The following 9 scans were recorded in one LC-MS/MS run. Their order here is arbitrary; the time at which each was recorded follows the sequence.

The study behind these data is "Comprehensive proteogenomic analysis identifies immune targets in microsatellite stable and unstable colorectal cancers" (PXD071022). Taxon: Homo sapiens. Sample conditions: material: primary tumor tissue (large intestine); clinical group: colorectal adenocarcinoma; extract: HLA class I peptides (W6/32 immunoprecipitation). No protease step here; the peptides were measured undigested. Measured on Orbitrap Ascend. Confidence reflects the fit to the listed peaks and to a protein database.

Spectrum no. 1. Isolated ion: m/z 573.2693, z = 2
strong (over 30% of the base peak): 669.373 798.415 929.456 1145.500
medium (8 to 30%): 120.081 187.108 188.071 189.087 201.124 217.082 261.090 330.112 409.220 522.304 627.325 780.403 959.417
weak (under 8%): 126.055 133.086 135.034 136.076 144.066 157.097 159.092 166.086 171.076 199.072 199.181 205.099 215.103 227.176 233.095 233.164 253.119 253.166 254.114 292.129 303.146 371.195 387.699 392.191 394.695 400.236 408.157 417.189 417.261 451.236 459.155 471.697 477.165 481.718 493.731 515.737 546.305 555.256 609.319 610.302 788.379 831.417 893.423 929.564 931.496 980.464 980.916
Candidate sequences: {"DTMEFIRSF": "secure"}
Peak labels:
ion	m/z
y1	166.09
y2	253.12
y3	409.22
y4	522.30
y5	669.37
y6	798.42
y7	929.46
b2	217.08
b4	477.17
b7	893.42
y3-NH3	392.19
y6-H2O	780.40
b2-H2O	199.07
b3-H2O	330.11
b4-H2O	459.16
a2	189.09
int. TM-CO	205.10
int. TM	233.10
int. ME	261.09
int. MEF	408.16
int. FIR	417.26
int. EFIR	546.31
immonium F	120.08
Recorded at 104.4 min

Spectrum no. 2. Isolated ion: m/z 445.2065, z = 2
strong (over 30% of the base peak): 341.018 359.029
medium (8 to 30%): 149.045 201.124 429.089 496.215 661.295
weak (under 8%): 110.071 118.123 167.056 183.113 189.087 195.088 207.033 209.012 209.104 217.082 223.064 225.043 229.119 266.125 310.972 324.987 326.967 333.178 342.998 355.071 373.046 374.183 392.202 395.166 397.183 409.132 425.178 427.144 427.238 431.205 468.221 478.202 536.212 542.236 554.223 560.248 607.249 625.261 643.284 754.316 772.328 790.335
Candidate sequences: {"VETEGHAF": "secure"}
Peak labels:
ion	m/z
y3	374.18
y4	431.21
y5	560.25
y6	661.30
y7	790.34
b2	229.12
y5-H2O	542.24
y6-H2O	643.28
y7-H2O	772.33
a2	201.12
immonium H	110.07
Recorded at 34.2 min

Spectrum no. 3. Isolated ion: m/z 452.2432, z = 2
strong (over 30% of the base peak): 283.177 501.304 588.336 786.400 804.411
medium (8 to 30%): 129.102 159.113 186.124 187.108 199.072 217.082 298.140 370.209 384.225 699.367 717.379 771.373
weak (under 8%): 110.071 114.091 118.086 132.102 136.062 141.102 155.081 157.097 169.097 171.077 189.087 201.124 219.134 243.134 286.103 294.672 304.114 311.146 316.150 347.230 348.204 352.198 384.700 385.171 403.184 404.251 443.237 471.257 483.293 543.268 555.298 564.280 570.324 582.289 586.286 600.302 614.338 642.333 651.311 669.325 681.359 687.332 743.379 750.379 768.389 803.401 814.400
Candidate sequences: {"VSESPGKTV": "secure"}
Peak labels:
ion	m/z
y1	118.09
y2	219.13
y3	347.23
y4	404.25
y5	501.30
y6	588.34
y6^2	294.67
y7	717.38
y8	804.41
b2	187.11
b3	316.15
b4	403.18
b8	786.40
y2-H2O	201.12
y5-H2O	483.29
y6-H2O	570.32
y7-H2O	699.37
b2-H2O	169.10
b3-H2O	298.14
b4-H2O	385.17
b8-H2O	768.39
b8-H2O^2	384.70
a2	159.11
precursor-H2O^2	443.24
int. PG	155.08
int. GK	186.12
int. SE-CO	189.09
int. SE-H2O	199.07
int. SE	217.08
int. PGK	283.18
int. SES-H2O	286.10
int. SES	304.11
int. SPGK	370.21
int. PGKT	384.23
Recorded at 19.9 min

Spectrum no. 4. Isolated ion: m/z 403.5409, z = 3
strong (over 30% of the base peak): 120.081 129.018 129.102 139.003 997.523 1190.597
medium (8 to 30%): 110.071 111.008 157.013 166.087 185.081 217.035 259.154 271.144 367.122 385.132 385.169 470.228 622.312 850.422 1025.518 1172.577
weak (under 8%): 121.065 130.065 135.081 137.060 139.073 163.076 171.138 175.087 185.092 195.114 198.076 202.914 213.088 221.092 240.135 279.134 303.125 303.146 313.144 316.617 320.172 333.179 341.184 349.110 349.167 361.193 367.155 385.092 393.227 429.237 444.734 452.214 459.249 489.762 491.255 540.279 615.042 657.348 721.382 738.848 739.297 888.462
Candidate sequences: {"ETKEVYRHF": "secure"}
Peak labels:
ion	m/z
y1	166.09
y2	303.15
y3	459.25
y4	622.31
y5	721.38
y5^2	361.19
y6	850.42
y7^2	489.76
b2-H2O	213.09
b3-H2O	341.18
b4-H2O	470.23
b7-H2O	888.46
b7-H2O^2	444.73
b8-H2O	1025.52
immonium H	110.07
immonium F	120.08
Recorded at 31.4 min

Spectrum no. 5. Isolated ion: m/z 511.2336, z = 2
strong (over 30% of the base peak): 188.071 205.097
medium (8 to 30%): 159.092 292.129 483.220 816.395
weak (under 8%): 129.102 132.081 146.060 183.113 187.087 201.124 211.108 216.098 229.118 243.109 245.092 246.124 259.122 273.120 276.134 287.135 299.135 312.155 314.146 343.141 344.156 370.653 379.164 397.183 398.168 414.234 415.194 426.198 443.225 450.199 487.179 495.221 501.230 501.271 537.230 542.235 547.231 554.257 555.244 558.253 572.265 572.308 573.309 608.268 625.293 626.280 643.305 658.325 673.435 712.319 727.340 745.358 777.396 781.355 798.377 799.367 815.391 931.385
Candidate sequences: {"EVTNGAASSW": "secure"}
Peak labels:
ion	m/z
y1	205.10
y2	292.13
y3	379.16
y4	450.20
b2	229.12
b5	501.23
b6	572.27
b7	643.31
y1-H2O	187.09
b2-H2O	211.11
b3-H2O	312.16
b4-H2O	426.20
b5-H2O	483.22
b6-H2O	554.26
b6-NH3	555.24
b7-H2O	625.29
b7-NH3	626.28
b8-H2O	712.32
a2	201.12
int. NGA	243.11
int. TNG	273.12
int. GAAS	287.14
int. NGAA	314.15
int. TNGA	344.16
immonium W	159.09
Recorded at 52.5 min

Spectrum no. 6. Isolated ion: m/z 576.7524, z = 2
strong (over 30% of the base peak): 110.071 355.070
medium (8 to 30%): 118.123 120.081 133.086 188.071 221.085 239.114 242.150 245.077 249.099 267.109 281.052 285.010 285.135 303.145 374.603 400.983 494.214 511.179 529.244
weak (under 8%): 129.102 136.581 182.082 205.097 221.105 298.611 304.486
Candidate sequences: {"HEDELPEHF": "secure"}
Peak labels:
ion	m/z
y2	303.15
y4	529.24
b2	267.11
b4	511.18
b8^2	494.21
y2-H2O	285.14
b2-H2O	249.10
a2	239.11
int. ED	245.08
immonium H	110.07
immonium F	120.08
Recorded at 54.3 min

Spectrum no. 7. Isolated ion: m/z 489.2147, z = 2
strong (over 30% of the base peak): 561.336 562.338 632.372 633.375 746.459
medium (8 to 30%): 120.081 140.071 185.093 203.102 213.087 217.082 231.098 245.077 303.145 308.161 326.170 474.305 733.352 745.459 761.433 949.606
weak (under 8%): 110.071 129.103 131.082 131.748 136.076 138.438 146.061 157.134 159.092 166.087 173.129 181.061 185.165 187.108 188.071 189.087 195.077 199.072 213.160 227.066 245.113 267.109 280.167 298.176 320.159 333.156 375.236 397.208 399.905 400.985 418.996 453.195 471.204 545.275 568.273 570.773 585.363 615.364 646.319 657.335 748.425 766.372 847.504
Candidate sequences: {"DESTLEHF": "secure"}
Peak labels:
ion	m/z
y1	166.09
y2	303.15
y4	545.28
y5	646.32
y6	733.35
b2	245.08
b2-H2O	227.07
a2	217.08
immonium H	110.07
immonium F	120.08
Probably mixed in: ETIASVRSL, 2+, precursor 488.28. Ions: b2 231.10, y3 375.24, y4 474.31, y5 561.34, y6 632.37, y7 745.46
Recorded at 58.9 min

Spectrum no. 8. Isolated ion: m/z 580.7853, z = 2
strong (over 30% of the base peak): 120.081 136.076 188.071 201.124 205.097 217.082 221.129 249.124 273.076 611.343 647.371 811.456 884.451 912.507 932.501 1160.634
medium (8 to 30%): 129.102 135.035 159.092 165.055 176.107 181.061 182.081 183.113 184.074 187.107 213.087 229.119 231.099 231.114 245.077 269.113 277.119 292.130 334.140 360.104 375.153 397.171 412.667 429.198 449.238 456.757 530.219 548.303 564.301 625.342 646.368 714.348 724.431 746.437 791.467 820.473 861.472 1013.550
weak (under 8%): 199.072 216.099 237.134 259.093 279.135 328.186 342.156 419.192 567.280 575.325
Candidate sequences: {"FEGIFKEQY": "secure"}
Peak labels:
ion	m/z
y1	182.08
y4	567.28
y5	714.35
y7	884.45
b2	277.12
b3	334.14
y2-H2O	292.13
a2	249.12
immonium F	120.08
immonium Y	136.08
Probably mixed in: FTTSILRHW, 2+, precursor 580.81. Ions: y1 205.10, y2 342.16, y4 611.34, y5 724.43, y6 811.46, y7 912.51, y8 1013.55
Recorded at 79.7 min

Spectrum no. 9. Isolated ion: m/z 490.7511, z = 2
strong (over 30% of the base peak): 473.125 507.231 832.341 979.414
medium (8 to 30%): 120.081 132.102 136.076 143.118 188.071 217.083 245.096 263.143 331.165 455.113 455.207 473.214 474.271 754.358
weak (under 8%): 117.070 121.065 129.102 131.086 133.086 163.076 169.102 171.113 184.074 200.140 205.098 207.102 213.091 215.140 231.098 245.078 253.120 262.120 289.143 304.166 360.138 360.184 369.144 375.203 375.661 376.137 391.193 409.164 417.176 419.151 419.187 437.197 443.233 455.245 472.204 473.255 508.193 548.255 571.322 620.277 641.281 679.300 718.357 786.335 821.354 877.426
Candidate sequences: {"VAVGFPM[Oxidation]MI": "secure"}
Peak labels:
ion	m/z
y1	132.10
y2	263.14
y4	507.23
b2	171.11
b5	474.27
b6	571.32
b7	718.36
y4-CH4SO	443.23
a2	143.12
immonium F	120.08
Recorded at 107.0 min